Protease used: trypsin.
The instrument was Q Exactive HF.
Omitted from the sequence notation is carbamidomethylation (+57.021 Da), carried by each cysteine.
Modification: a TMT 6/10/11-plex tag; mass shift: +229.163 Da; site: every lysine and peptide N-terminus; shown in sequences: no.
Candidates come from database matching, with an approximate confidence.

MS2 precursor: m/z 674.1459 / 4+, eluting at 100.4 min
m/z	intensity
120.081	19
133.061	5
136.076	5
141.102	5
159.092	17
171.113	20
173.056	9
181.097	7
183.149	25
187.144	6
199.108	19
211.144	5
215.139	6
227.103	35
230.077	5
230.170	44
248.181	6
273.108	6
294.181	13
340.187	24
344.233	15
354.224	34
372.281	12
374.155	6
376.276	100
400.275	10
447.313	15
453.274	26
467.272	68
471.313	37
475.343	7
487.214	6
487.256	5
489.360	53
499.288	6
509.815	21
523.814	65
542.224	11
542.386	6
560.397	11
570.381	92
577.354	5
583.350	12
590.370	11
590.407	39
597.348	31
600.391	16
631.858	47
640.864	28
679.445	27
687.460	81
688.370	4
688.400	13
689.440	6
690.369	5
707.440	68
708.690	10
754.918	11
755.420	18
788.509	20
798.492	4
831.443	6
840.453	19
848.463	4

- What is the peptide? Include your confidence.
  #1 GIAVHPELFSIDNGLLTPTLK - 99%

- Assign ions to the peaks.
  F immonium = 120.081; internal AV = 171.113; internal TP-H2O = 181.097; internal LT-CO = 187.144; internal TP = 199.108; internal LT = 215.139; internal PE = 227.103; internal DN = 230.077; cleaved tag = 230.170; internal PEL = 340.187; y4++ = 344.233; b5++ = 354.224; a2+ = 372.281; y1+ = 376.276; b2+ = 400.275; b7++ = 467.272; b3+ = 471.313; internal PELF = 487.256; y2+ = 489.360; b8++ = 523.814; a4+ = 542.386; b4+ = 570.381; y3+ = 590.407; b9++ = 597.348; b10-H2O++ = 631.858; b10++ = 640.864; a5+ = 679.445; y4+ = 687.460; b11-H2O++ = 688.400; b5+ = 707.440; b12++ = 754.918; b12++ isotope = 755.420; y5+ = 788.509; b14-H2O++ = 831.443; b14++ = 840.453

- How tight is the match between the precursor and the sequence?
  The mass error is -0.9 ppm, as the calculated m/z is 674.1465.

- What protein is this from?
  Long-chain-fatty-acid--CoA ligase 1 (Acsl1, P41216), residues 656 to 676.